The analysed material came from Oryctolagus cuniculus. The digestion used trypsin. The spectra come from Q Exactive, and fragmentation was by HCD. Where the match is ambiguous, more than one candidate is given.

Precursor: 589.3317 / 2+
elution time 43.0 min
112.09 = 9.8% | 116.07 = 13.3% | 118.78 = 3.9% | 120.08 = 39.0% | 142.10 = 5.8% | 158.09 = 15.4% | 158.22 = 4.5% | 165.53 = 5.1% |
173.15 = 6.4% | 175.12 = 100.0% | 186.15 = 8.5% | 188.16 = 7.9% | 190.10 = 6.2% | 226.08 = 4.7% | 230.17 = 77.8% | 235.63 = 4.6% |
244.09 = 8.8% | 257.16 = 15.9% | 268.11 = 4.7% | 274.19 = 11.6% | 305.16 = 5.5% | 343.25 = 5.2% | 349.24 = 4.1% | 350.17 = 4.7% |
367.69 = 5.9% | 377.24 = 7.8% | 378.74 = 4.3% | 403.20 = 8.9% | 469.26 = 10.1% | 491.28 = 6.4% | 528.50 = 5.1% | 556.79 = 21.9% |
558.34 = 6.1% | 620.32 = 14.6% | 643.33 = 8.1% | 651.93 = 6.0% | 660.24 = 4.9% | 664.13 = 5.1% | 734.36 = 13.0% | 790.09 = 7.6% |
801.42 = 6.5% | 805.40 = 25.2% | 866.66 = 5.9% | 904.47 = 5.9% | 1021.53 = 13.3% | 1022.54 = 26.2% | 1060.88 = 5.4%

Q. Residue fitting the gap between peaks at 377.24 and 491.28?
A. That is a gap of 114.04, so it matches asparagine (N) (residue mass 114.04).

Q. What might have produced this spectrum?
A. [TMT6plex]-FNENAVVR (prob. 99%)

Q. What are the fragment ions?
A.
  112.09 imm(R-NH3)
  120.08 imm(F)
  158.09 y(1)-NH3+
  175.12 y(1)+
  226.08 internal-NE-H2O
  230.17 cleaved tag
  244.09 internal-NE
  257.16 y(2)-NH3+
  274.19 y(2)+
  349.24 a(1)+
  377.24 b(1)+
  491.28 b(2)+
  558.34 y(5)+
  620.32 b(3)+
  734.36 b(4)+
  801.42 y(7)+
  805.40 b(5)+
  904.47 b(6)+

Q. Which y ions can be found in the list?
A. y1, y2, y5 and y7.

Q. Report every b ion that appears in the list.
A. b1, b2, b3, b4, b5 and b6.